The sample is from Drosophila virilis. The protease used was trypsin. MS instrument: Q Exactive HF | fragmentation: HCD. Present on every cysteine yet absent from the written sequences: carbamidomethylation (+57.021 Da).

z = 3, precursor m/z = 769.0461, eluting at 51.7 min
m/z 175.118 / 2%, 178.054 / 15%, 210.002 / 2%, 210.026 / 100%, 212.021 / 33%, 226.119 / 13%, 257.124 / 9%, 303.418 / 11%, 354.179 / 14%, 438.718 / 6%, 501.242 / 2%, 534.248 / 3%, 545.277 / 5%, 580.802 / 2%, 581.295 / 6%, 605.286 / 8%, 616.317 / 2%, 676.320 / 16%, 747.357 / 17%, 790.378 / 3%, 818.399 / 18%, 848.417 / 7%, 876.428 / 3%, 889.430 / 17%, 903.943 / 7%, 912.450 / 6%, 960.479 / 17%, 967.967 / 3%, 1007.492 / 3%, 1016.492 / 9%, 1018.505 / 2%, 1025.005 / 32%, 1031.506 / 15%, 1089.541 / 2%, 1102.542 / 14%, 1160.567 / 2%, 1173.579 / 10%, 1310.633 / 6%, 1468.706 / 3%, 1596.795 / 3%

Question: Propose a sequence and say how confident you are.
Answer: GAQPQQVQGTHAAAAAAAAANNMR [99%]

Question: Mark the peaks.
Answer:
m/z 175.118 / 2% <y(1)>, 178.054 / 15% <unassigned>, 210.002 / 2% <unassigned>, 210.026 / 100% <unassigned>, 212.021 / 33% <unassigned>, 226.119 / 13% <int QP>, 257.124 / 9% <b(3)>, 303.418 / 11% <unassigned>, 354.179 / 14% <b(4)>, 438.718 / 6% <unassigned>, 501.242 / 2% <unassigned>, 534.248 / 3% <y(4)>, 545.277 / 5% <unassigned>, 580.802 / 2% <unassigned>, 581.295 / 6% <unassigned>, 605.286 / 8% <y(5)>, 616.317 / 2% <unassigned>, 676.320 / 16% <y(6)>, 747.357 / 17% <y(7)>, 790.378 / 3% <y(17)-NH3²⁺>, 818.399 / 18% <y(8)>, 848.417 / 7% <y(18)²⁺>, 876.428 / 3% <b(9)-H2O>, 889.430 / 17% <y(9)>, 903.943 / 7% <y(19)-NH3²⁺>, 912.450 / 6% <y(19)²⁺>, 960.479 / 17% <unassigned>, 967.967 / 3% <y(20)-NH3²⁺>, 1007.492 / 3% <unassigned>, 1016.492 / 9% <y(21)-NH3²⁺>, 1018.505 / 2% <unassigned>, 1025.005 / 32% <y(21)²⁺>, 1031.506 / 15% <y(11)>, 1089.541 / 2% <unassigned>, 1102.542 / 14% <y(12)>, 1160.567 / 2% <unassigned>, 1173.579 / 10% <y(13)>, 1310.633 / 6% <y(14)>, 1468.706 / 3% <y(16)>, 1596.795 / 3% <unassigned>

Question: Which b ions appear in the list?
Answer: b3 and b4.